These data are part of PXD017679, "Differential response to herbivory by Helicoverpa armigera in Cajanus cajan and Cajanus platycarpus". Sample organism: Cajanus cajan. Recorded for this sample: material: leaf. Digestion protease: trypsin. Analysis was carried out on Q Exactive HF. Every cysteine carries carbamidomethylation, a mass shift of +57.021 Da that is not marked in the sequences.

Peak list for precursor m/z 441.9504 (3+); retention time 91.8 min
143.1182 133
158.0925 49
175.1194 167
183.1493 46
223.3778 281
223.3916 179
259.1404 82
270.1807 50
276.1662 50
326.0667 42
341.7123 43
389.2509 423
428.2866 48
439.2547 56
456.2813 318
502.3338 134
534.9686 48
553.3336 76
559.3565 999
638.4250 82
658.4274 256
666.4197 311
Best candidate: KVDLPLVGIITR
ID confidence: very high
Chemical formula: C61H110N16O16; Calculated mass: 1322.8286 Da; Precursor error: +0.6 ppm; Matched intensity: 80%; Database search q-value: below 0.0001; Protein: starch synthase (KK1_017328, A0A151T6W8); Residues: 878-889; Stretches of unproven order: K1-L4
Labelled peaks: y5 559.3565, y3 389.2509, b4 456.2813, b6 666.4197, y6 658.4274, y1 175.1194, y4 502.3338, y2-NH3 259.1404, a6 638.4250, b5 553.3336, b4-NH3 439.2547, y2 276.1662, int. LVG 270.1807, y1-NH3 158.0925, a4 428.2866